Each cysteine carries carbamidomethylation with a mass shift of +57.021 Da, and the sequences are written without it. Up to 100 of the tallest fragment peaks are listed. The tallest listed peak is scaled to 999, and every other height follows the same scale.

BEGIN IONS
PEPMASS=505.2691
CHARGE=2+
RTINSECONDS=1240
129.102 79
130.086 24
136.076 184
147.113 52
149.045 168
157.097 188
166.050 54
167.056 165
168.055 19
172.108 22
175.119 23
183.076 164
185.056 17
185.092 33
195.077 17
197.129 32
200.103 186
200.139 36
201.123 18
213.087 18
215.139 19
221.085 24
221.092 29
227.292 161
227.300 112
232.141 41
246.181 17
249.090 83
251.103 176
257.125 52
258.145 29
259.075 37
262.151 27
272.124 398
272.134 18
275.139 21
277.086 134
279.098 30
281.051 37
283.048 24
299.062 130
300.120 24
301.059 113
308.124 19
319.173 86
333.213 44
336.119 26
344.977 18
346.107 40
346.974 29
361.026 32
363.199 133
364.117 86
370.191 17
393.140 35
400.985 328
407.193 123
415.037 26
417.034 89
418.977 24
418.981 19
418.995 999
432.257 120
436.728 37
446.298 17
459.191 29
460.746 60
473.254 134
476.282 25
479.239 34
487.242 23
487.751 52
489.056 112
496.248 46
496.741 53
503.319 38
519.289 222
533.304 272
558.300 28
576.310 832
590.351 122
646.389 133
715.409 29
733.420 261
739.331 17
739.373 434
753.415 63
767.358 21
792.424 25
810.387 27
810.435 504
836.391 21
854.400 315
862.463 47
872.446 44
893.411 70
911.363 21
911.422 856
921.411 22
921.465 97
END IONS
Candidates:
* AQGYSGLSVK, almost certain, 99%
Modifications: none; Formula: C44H72N12O15; Mass error: -0.4 ppm; Share of listed intensity explained: 16%; Bonds covered: 8 of 9; Source protein: Thrombospondin-1 (THBS1, P07996); Residues: 1055-1064; Protein's organism: Homo sapiens; Observed mass: 1008.524 Da
What each peak is: 810.435 -> y8, 200.103 -> b2, 136.076 -> imm. Y, 183.076 -> b2-NH3, 590.351 -> y6, 921.465 -> y9-NH3, 129.102 -> y1-H2O, 753.415 -> y7, 460.746 -> y9-H2O++, 257.125 -> b3, 147.113 -> y1, 333.213 -> y3, 503.319 -> y5, 792.424 -> y8-H2O, 130.086 -> y1-NH3, 172.108 -> a2, 446.298 -> y4, 246.181 -> y2
Further peaks fit a co-eluting peptide: VGDYGSLSGR [z=2] - 157.097 -> b2, 175.119 -> y1, 232.141 -> y2, 272.124 -> b3, 319.173 -> y3, 432.257 -> y4, 519.289 -> y5, 576.310 -> y6, 739.373 -> y7, 854.400 -> y8, 911.422 -> y9

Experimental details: Taxon: Homo sapiens. Protein digestion was performed with trypsin. How were the spectra acquired? On Orbitrap Exploris 480, using HCD.